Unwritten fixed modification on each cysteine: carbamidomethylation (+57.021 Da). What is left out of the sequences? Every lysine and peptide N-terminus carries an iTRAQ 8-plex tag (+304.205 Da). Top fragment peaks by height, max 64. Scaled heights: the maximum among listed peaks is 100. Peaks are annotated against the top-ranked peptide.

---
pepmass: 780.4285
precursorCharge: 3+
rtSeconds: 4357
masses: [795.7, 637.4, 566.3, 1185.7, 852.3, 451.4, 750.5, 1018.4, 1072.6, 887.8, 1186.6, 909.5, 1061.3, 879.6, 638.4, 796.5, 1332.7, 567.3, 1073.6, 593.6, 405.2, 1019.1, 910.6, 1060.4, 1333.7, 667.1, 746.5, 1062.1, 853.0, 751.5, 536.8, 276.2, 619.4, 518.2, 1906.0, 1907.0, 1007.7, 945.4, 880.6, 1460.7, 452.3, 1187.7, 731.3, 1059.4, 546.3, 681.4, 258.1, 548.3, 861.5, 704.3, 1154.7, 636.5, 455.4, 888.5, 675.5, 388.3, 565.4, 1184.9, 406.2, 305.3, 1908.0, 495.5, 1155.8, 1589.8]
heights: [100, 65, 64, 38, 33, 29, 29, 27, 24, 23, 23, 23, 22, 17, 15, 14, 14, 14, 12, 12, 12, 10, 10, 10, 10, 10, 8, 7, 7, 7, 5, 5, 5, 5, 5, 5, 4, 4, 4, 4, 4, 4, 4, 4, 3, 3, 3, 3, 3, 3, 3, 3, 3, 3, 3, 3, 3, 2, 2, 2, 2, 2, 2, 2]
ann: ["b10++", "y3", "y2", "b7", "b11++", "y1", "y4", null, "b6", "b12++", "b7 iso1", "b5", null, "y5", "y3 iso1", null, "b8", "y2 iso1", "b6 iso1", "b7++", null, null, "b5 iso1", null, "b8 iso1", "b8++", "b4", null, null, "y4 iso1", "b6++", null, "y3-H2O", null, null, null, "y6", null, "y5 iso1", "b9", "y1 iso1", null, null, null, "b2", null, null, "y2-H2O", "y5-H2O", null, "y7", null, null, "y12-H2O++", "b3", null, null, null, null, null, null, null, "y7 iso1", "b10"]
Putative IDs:
1. LQEAYYIFQELADK: 99%
Chemical formula: C95[13C]14H167N23[15N]2O31
Error: -1.4 ppm
Matched intensity: 78%

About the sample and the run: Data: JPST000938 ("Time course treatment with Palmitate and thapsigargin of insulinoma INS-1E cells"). The sample under study is from Rattus rattus. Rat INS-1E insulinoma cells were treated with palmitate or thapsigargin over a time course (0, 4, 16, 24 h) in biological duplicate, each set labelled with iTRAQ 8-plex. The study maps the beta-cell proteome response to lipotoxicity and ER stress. The sample: material: INS-1E insulinoma cells; strain: INS-1E. Proteins were proteolysed with trypsin. The measurements used LTQ Orbitrap Velos as the mass spectrometer and CID for fragmentation. Low-resolution MS/MS; allow 0.5 m/z on fragment masses.